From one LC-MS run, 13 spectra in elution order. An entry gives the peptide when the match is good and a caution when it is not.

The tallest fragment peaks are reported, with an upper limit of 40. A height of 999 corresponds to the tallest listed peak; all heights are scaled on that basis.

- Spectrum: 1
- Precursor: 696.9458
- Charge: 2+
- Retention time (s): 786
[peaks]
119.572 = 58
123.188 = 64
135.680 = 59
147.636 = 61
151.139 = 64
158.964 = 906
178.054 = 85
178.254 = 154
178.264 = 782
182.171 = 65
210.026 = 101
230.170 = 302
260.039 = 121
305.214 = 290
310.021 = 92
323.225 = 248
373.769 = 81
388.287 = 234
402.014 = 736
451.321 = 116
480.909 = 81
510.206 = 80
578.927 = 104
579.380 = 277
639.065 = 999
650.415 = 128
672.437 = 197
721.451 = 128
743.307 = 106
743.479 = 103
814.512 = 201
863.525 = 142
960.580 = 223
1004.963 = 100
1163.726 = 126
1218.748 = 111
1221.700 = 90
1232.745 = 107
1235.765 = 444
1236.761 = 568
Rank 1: K[+304.2071]PAAAAGAK[+304.2071]
ID confidence: good, 85%
Runners-up: [+304.2071]-KPAAAAGAK[+304.2071] (speculative, 5%)
Annotation, taking the likeliest candidate: 305.21 = cleaved tag, 451.32 = y1, 579.38 = y3, 650.42 = y4, 672.44 = b4, 721.45 = y5, 743.48 = b5, 814.51 = b6, 863.53 = y7, 960.58 = y8

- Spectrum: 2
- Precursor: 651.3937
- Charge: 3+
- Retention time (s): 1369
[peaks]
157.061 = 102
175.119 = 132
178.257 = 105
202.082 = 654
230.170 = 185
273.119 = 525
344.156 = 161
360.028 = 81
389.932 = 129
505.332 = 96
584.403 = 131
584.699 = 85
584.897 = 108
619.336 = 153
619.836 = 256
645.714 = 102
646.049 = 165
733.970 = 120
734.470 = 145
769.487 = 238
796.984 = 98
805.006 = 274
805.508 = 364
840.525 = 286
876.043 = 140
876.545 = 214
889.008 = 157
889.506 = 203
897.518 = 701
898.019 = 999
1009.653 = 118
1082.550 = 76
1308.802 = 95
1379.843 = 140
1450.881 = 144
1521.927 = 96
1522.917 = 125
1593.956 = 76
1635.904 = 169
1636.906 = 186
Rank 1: SNAAAAALDK[+304.2071]K[+304.2071]QR
ID confidence: firm, 99%
Annotation: 175.12 = y1, 202.08 = b2, 273.12 = b3, 344.16 = b4, 645.71 = parent-NH3 3+, 646.05 = parent-NH3 3+ isotope, 733.97 = y7 2+, 734.47 = y7 2+ isotope, 769.49 = y8 2+, 805.01 = y9 2+, 805.51 = y9 2+ isotope, 840.53 = y10 2+, 876.04 = y11 2+, 876.55 = y11 2+ isotope

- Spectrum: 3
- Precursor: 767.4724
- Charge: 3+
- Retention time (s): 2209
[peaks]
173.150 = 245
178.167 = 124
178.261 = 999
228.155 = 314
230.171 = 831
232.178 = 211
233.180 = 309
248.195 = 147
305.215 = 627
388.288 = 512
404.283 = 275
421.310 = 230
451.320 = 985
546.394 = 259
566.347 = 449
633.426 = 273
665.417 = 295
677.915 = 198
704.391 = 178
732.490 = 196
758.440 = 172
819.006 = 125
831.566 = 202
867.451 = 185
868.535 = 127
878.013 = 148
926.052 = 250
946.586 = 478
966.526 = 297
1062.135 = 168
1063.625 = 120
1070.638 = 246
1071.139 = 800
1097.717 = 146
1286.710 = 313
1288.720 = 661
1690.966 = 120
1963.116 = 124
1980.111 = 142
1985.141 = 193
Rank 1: K[+304.2071]LSVVDQEK[+304.2071]VDK[+304.2071]
ID confidence: firm, 98%
Annotation: 305.22 = cleaved tag, 451.32 = y1, 546.39 = b2, 566.35 = y2, 633.43 = b3, 665.42 = y3, 677.92 = y6 2+, 732.49 = b4, 831.57 = b5, 878.01 = y10 2+, 946.59 = b6, 1097.72 = y4

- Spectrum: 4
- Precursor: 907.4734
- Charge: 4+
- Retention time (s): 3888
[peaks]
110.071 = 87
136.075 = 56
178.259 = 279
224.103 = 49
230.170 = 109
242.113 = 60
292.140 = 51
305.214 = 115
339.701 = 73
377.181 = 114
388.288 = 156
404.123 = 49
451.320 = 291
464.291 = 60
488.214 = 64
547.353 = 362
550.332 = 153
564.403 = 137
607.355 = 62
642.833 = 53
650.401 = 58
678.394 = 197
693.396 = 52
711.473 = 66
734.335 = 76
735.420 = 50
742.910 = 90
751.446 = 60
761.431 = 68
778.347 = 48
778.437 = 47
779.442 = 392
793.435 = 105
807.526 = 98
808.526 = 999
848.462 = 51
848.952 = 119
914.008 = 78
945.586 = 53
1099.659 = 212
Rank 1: NK[+304.2071]MTPSGYTLDQC[+57.0215]IQTGVDNPGHPFIK[+304.2071]
ID confidence: firm, 99%
Annotation: 110.07 = H immonium, 136.08 = Y immonium, 224.10 = internal PSG-H2O, 242.11 = internal PSG, 292.14 = internal PGH, 305.21 = cleaved tag, 339.70 = b3 2+, 404.12 = internal DQC[+57.0215], 451.32 = y1, 547.35 = b2, 550.33 = y7 2+, 564.40 = y2, 607.36 = y8 2+, 642.83 = b9 2+, 650.40 = a3, 678.39 = b3, 711.47 = y3, 742.91 = y11 2+, 751.45 = a4, 761.43 = b4-H2O, 779.44 = b4, 793.44 = y12 2+, 808.53 = y4, 848.46 = y13-H2O 2+, 848.95 = y13-NH3 2+, 914.01 = y14 2+, 945.59 = y5, 1099.66 = y7

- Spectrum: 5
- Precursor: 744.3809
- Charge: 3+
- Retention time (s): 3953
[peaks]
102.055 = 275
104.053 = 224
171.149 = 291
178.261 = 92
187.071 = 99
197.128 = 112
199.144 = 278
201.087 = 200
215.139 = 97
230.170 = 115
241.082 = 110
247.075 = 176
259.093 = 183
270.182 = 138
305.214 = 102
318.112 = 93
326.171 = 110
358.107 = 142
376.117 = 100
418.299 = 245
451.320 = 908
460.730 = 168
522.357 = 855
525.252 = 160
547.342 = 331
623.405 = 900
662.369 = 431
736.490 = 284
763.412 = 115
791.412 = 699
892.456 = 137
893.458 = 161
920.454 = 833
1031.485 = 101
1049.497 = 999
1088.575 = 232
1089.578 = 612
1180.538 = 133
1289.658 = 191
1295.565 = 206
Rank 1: [+304.2071]-LEDEEEMN[+0.9840]AELTAK[+304.2071]
ID confidence: firm, 98%
Annotation: 102.06 = E immonium, 104.05 = M immonium, 187.07 = internal N[+0.9840]A, 197.13 = internal LT-H2O, 201.09 = internal AE, 215.14 = internal LT, 241.08 = internal EE-H2O, 247.08 = internal MN[+0.9840], 259.09 = internal EE, 305.21 = cleaved tag, 318.11 = internal MN[+0.9840]A, 358.11 = internal EMN[+0.9840]-H2O, 376.12 = internal EMN[+0.9840], 418.30 = b1, 451.32 = y1, 522.36 = y2, 547.34 = b2, 623.41 = y3, 662.37 = b3, 736.49 = y4, 763.41 = a4, 791.41 = b4, 892.46 = a5, 920.45 = b5, 1031.49 = b6-H2O, 1049.50 = b6, 1180.54 = b7, 1295.57 = b8

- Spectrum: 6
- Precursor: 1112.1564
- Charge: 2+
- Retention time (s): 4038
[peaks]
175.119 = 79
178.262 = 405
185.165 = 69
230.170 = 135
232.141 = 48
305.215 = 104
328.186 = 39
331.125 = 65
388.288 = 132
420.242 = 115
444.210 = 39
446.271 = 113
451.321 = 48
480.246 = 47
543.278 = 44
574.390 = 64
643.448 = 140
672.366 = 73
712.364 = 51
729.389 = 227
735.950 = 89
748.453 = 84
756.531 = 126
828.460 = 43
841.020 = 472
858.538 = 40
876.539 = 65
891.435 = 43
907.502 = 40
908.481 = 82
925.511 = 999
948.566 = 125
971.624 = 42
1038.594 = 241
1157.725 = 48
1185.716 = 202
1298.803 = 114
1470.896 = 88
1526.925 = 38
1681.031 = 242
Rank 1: VLDSGAPIK[+304.2071]IPVGPETLGR
ID confidence: firm, 99%
Annotation: 175.12 = y1, 185.17 = a2, 232.14 = y2, 305.22 = cleaved tag, 328.19 = b3, 331.13 = internal DSGA, 446.27 = y4, 480.25 = internal PVGPE, 543.28 = b6, 643.45 = internal PIK[+304.2071], 672.37 = y6, 712.36 = y7-NH3, 729.39 = y7, 735.95 = y11 2+, 756.53 = internal PIK[+304.2071]I, 828.46 = y8, 841.02 = y13 2+, 876.54 = y14 2+, 907.50 = y9-H2O, 908.48 = y9-NH3, 925.51 = y9, 948.57 = y16 2+, 1038.59 = y10, 1157.73 = a9, 1185.72 = b9, 1298.80 = b10, 1470.90 = y11, 1681.03 = y13

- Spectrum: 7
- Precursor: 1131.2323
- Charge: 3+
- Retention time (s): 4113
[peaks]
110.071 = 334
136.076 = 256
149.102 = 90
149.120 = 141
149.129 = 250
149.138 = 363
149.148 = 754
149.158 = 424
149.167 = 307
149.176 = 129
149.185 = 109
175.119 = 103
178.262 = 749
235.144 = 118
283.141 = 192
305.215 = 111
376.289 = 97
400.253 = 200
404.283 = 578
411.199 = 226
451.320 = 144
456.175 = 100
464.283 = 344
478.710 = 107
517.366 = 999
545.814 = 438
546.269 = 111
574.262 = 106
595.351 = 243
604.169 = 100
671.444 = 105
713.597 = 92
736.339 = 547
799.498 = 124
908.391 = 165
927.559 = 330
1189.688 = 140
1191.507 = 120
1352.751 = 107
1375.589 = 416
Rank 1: [+304.2071]-VLPGQQYVYVLHANEPSPGEGDSNC[+57.0215]VTR at M+1
ID confidence: good, 90%
Annotation: 110.07 = H immonium, 136.08 = Y immonium, 175.12 = y1, 283.14 = internal PGQ, 305.22 = cleaved tag, 376.29 = a1, 404.28 = b1, 411.20 = internal PGQQ, 456.18 = internal PGEGD, 517.37 = b2, 574.26 = internal PGQQY, 671.44 = b4, 736.34 = y6, 799.50 = b5, 908.39 = y8, 927.56 = b6, 1189.69 = b8, 1191.51 = y11, 1352.75 = b9, 1375.59 = y13

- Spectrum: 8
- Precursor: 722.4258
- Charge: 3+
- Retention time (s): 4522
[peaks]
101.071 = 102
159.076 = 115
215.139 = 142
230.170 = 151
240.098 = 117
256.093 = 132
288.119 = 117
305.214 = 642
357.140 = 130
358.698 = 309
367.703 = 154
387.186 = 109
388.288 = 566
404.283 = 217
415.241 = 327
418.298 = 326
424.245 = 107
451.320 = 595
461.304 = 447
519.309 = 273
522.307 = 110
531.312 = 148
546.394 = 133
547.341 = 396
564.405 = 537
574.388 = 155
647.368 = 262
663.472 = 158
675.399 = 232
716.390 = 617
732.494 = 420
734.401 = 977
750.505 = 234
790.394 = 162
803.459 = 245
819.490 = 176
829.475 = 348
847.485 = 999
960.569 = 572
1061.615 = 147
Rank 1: [+304.2071]-VDQSILTGESVS[-18.0106]VIK[+304.2071]
ID confidence: speculative, 35%
Runners-up: [+304.2071]-VDQSILTGE[-18.0106]SVSVIK[+304.2071] (speculative, 30%); [+304.2071]-VDQSILTGES[-18.0106]VSVIK[+304.2071] (speculative, 15%); other (speculative, 20%)
Annotation, taking the likeliest candidate: 101.07 = Q immonium, 159.08 = internal TG, 215.14 = internal LT, 288.12 = internal TGE, 305.21 = cleaved tag, 404.28 = b1, 451.32 = y1, 519.31 = b2, 546.39 = y2-H2O, 564.41 = y2, 647.37 = b3, 663.47 = y3, 716.39 = b4-H2O, 732.49 = y4, 734.40 = b4, 819.49 = a5, 829.48 = b5-H2O, 847.49 = b5, 960.57 = b6, 1061.62 = b7

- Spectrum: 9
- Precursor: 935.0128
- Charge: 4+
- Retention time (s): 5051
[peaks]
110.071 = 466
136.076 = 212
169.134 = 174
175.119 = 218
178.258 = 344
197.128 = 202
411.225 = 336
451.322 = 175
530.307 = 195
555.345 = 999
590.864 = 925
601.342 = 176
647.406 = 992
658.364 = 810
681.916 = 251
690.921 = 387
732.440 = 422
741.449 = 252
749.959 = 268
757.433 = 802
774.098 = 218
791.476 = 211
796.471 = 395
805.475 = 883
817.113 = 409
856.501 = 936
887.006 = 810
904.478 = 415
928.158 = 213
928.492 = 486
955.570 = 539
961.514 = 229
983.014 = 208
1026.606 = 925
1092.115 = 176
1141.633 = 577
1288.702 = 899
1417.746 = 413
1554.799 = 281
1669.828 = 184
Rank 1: [+304.2071]-AK[+304.2071]VSDAISTQYPVVDHEFDAVVVGAGGAGLR
ID confidence: firm, 98%
Annotation: 110.07 = H immonium, 136.08 = Y immonium, 169.13 = internal PV-CO, 175.12 = y1, 197.13 = internal PV, 411.23 = internal PVVD, 530.31 = y6, 555.35 = b5 2+, 590.86 = b6 2+, 601.34 = y7, 647.41 = b7 2+, 658.36 = y8, 681.92 = b8-H2O 2+, 690.92 = b8 2+, 732.44 = b9-H2O 2+, 741.45 = b9 2+, 757.43 = y9, 774.10 = b16 3+, 796.47 = b10-H2O 2+, 805.48 = b10 2+, 817.11 = b17 3+, 856.50 = y10, 887.01 = b11 2+, 904.48 = b19 3+, 928.16 = b20 3+, 928.49 = b20 3+ isotope, 955.57 = y11, 983.01 = y20 2+, 1026.61 = y12, 1092.12 = b15 2+, 1141.63 = y13, 1288.70 = y14, 1417.75 = y15, 1554.80 = y16, 1669.83 = y17

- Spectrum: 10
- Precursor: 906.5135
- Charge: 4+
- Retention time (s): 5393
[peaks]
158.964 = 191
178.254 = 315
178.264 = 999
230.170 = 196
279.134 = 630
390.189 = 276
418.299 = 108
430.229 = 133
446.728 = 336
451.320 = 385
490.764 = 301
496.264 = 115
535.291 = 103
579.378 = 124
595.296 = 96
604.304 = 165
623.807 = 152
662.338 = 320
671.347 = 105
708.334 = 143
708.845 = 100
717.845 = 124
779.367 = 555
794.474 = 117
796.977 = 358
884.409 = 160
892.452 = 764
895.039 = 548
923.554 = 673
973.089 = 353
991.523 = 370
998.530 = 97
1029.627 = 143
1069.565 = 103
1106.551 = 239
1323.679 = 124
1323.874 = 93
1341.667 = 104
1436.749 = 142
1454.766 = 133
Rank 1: [+304.2071]-GGC[+57.0215]EAIVDTGTSLLVGPVE[-18.0106]EVK[+304.2071]ELQK[+304.2071]
ID confidence: speculative, 15%
Runners-up: [+304.2071]-GGC[+57.0215]EAIVDTGTSLLVGPVEE[-18.0106]VK[+304.2071]ELQK[+304.2071] (speculative, 15%); [+304.2071]-GGC[+57.0215]EAIVDTGTSLLVGPVEEVK[+304.2071]E[-18.0106]LQK[+304.2071] (speculative, 15%); other (tentative, 55%)
Annotation, taking the likeliest candidate: 451.32 = y1, 579.38 = y2, 708.33 = b4, 779.37 = b5, 796.98 = y8 2+, 892.45 = b6, 895.04 = y10 2+, 923.55 = y11 2+, 973.09 = y12 2+, 991.52 = b7, 1029.63 = y13 2+, 1106.55 = b8

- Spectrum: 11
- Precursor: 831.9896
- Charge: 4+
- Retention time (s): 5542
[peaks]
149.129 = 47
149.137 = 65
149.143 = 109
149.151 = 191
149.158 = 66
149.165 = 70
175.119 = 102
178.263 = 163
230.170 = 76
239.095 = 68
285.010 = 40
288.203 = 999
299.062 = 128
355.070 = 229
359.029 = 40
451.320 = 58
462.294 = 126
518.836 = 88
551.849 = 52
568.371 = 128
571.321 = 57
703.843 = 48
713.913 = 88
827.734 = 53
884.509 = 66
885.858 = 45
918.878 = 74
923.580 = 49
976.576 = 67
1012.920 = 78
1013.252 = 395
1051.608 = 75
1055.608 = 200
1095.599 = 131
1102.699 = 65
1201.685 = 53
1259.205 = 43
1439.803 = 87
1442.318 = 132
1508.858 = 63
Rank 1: [+304.2071]-AK[+304.2071]DIVPGDIVEIAVGDK[+304.2071]VPADIR with a sodium ion in place of a proton (+21.982 Da); the site is not settled
ID confidence: good, 90%
Annotation: 175.12 = y1, 288.20 = y2, 462.29 = b3 2+, 518.84 = b4 2+, 551.85 = y7 2+, 568.37 = b5 2+, 571.32 = y5, 713.91 = b8 2+, 827.73 = parent-NH3 4+, 884.51 = b11 2+, 885.86 = b17 3+, 918.88 = b18 3+, 923.58 = b3, 976.58 = b13 2+, 1013.25 = b21 3+, 1095.60 = y18 2+, 1102.70 = y7, 1201.69 = y20 2+, 1259.21 = y21 2+

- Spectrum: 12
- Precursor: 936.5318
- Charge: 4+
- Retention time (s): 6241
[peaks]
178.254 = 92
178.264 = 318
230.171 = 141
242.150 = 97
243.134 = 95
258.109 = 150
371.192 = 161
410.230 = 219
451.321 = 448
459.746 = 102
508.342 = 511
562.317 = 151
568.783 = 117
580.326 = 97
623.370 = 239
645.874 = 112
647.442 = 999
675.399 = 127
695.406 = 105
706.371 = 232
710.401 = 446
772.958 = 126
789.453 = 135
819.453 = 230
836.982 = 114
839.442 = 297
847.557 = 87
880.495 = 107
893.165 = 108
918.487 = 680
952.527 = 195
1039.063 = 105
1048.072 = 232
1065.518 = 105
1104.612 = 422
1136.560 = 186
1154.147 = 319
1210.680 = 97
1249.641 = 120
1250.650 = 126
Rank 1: [+304.2071]-QELNEPPK[+304.2071]QSTSFLVLQEILESDGK[+304.2071] at M+1
ID confidence: good, 90%
Annotation: 242.15 = internal LQ, 243.13 = internal EL, 258.11 = internal QE, 371.19 = internal LQE, 451.32 = y1, 508.34 = y2, 562.32 = b2, 623.37 = y3, 675.40 = b3, 710.40 = y4, 772.96 = b8 2+, 836.98 = b9 2+, 839.44 = y5, 880.50 = b10 2+, 918.49 = b5, 952.53 = y6, 1039.06 = b13-H2O 2+, 1048.07 = b13 2+, 1104.61 = b14 2+, 1154.15 = b15 2+, 1210.68 = b16 2+

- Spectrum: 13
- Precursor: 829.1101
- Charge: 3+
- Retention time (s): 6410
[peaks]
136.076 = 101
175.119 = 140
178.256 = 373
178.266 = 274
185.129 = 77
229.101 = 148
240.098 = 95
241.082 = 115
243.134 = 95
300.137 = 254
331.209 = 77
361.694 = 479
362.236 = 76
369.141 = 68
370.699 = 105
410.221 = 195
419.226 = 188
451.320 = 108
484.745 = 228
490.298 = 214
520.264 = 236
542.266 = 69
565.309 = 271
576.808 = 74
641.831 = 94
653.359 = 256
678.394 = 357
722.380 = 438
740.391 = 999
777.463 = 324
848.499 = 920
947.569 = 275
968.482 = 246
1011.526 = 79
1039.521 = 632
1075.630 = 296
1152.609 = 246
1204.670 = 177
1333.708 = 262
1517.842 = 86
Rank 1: [+304.2071]-GQYSPMAIEEQVAVIYAGVR
ID confidence: firm, 99%
Annotation: 136.08 = Y immonium, 175.12 = y1, 185.13 = internal AI, 229.10 = internal PM, 243.13 = internal IE, 300.14 = internal PMA, 331.21 = y3, 362.24 = b1, 490.30 = b2, 542.27 = internal PMAIE, 565.31 = y5, 653.36 = b3, 678.39 = y6, 722.38 = b4-H2O, 740.39 = b4, 777.46 = y7, 848.50 = y8, 947.57 = y9, 968.48 = b6, 1011.53 = a7, 1039.52 = b7, 1075.63 = y10, 1152.61 = b8, 1204.67 = y11, 1333.71 = y12, 1517.84 = y14

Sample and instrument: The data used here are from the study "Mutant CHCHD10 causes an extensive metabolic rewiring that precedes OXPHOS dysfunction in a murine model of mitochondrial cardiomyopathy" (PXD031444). Sample source (organism): Mus musculus. Sample conditions: material: heart. Peptides were produced with trypsin as the protease. The mass spectrometer used was Orbitrap Fusion Lumos, with HCD as the fragmentation method.